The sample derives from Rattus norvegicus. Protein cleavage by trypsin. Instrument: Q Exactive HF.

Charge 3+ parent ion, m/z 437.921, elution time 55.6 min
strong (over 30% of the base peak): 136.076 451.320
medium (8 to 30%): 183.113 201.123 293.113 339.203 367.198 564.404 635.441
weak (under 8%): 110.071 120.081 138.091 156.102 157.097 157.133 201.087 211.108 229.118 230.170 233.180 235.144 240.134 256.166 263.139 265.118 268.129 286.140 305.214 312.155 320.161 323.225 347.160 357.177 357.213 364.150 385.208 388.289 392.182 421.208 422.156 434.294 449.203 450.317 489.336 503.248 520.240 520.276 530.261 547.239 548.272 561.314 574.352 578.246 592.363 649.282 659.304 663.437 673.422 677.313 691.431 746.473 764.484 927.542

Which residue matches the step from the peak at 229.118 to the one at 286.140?
The observed gap, 57.022, agrees with the residue mass of glycine (G), 57.021.

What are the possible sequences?
  EVGVYEALK(+304.21)	99%

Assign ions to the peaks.
y1 (451.320), y2 (564.404), y3 (635.441), y4 (764.484), y5 (927.542), b2 (229.118), b3 (286.140), b4 (385.208), b5 (548.272), b6 (677.313), y1-NH3 (434.294), y4-H2O (746.473), b2-H2O (211.108), b3-H2O (268.129), b4-H2O (367.198), b5-H2O (530.261), b6-H2O (659.304), a2 (201.123), a4 (357.213), a5 (520.276), internal-VG (157.097), internal-EA (201.087), internal-VY-CO (235.144), internal-VGV (256.166), internal-VY (263.139), internal-YE-CO (265.118), internal-YE (293.113), internal-GVY (320.161), internal-YEA (364.150), internal-VYE (392.182), internal-GVYE (449.203), Imm-Y (136.076), whole tag (305.214)

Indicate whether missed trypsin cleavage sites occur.
The peptide contains none.